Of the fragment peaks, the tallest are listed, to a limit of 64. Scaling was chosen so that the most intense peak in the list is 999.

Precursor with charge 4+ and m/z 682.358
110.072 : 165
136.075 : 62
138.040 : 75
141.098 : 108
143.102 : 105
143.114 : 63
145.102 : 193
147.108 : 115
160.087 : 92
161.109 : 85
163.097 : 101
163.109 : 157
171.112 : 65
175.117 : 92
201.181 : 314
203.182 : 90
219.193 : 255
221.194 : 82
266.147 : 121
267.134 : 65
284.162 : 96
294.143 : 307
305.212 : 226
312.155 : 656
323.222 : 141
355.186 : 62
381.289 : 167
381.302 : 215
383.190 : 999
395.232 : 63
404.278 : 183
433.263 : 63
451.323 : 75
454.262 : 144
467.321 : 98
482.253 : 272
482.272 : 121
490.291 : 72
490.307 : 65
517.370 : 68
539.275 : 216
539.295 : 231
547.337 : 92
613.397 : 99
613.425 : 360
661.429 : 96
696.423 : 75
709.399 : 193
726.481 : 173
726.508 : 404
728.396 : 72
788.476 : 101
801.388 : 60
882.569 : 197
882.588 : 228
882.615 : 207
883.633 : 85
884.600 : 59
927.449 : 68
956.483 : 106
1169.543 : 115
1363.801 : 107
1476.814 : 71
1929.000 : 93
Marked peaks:
175.12 y_1 +R
956.48 y_8
433.26 b_2 +[iTRAQ8plex]-GA
490.29 b_3 +G
728.40 b_5 +HT
110.07 H immonium
305.21 intact tag
Likeliest peptide: [iTRAQ8plex]-GAGHTAPETK[iTRAQ8plex]PDEGFAMFVR (90%)
Modified residues: an iTRAQ 8-plex tag on the N-terminus and an iTRAQ 8-plex tag on K10
Matched intensity: 8%
Backbone bonds with an ion: 5 of 19
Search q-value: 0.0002
Source protein: Serine carboxypeptidase-like (Ahy_A02g007121, A0A445EBI8)
Location: 443-462
Residues the ladder does not order: G1-A2, H4-T5, A6-D12, E13-V19

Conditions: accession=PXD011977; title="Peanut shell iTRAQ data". Biological source: Arachis hypogaea. Sample details: run type: fraction series; material: shell; extract: high-pH reversed-phase peptide fraction; itraq channels: mixed treatment conditions. Digest: trypsin. Instrument used: TripleTOF 5600.